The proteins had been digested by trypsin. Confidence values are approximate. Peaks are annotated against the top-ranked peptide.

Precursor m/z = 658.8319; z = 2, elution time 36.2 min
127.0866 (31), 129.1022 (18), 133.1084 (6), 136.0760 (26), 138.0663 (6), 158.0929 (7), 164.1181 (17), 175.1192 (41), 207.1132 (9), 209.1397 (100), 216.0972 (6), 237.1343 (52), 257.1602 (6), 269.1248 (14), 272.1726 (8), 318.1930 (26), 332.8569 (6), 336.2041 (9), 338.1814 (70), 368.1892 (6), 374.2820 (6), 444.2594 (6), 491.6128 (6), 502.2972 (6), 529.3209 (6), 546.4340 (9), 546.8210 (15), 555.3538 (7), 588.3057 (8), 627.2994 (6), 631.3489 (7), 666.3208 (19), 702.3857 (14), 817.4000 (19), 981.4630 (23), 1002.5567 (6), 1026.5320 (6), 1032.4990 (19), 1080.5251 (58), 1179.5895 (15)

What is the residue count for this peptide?
Residues: 11.

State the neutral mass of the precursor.
1315.649 Da, calculated as (m/z − 1.00728) × 2.

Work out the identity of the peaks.
136.0760 is Imm-Y | 158.0929 is y(1)-17 | 175.1192 is y(1) | 209.1397 is a(2) | 237.1343 is b(2) | 318.1930 is b(3)-18 | 336.2041 is b(3) | 338.1814 is y(2) | 666.3208 is y(5) | 981.4630 is y(8) | 1080.5251 is y(9) | 1179.5895 is y(10)

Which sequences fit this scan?
- HVVVTDVNDYR [0.99]

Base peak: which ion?
The peak at m/z 209.1397 is a(2): the first 2 residues (HV), charge 1+, minus CO.

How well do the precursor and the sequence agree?
The deviation from the calculated m/z of 658.8333 is -2.1 ppm.

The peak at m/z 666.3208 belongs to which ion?
The ion y(5) gives the peak at m/z 666.3208; it corresponds to the last 5 residues (VNDYR), charge 1+.

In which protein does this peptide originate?
L-threonine 3-dehydrogenase (PTSG_06080, F2UDM4, Salpingoeca rosetta), residues 244 to 254.